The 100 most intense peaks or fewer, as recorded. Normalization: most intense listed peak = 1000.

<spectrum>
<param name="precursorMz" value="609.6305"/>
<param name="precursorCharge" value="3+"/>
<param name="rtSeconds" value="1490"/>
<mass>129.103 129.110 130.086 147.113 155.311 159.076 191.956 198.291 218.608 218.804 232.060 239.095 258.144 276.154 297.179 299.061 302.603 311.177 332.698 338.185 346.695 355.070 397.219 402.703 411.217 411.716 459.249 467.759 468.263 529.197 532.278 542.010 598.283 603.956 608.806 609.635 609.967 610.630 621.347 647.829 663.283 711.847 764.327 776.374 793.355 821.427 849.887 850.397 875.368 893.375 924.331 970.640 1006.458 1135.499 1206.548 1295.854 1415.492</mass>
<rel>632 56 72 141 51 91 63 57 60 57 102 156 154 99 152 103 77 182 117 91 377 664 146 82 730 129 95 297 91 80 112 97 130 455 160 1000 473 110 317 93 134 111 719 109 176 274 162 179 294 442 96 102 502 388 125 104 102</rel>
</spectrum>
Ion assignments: 147.113: y1 +K, 276.154: y2 +E, 663.283: y5 +EEE, 764.327: y6 +T, 893.375: y7 +E, 1006.458: y8 +L, 1135.499: y9 +E, 1206.548: y10 +A, 793.355: y13++ +NQH, 849.887: y14++ +L, 621.347: b5, 311.177: b5++, 346.695: b6++ +A, 821.427: b7 +E, 411.217: b7++, 467.759: b8++ +L, 532.278: b9++ +E, 711.847: b12++ +TEE, 776.374: b13++ +E, 129.103: y1-H2O, 130.086: y1-NH3, 258.144: y2-H2O, 875.368: y7-H2O, 338.185: b6-NH3++, 402.703: b7-NH3++, 459.249: b8-NH3++, 603.956: prec-NH3+++, 609.635: prec+++, 411.716: b7++ iso1, 468.263: b8++ iso1, 609.967: prec+++ iso1
Assignment: KLNQHAELETEEEEK 99%
Modifications: none; Formula: C76H123N21O31; Calculated monoisotopic mass: 1825.8694 Da; Error: +0.2 ppm; Protein match: G protein-activated inward rectifier potassium channel 2 (KCNJ6, P48051); Residues: 388-402; Precursor neutral mass: 1825.870 Da

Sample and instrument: The sample derives from Homo sapiens. Precursor fragmentation: HCD.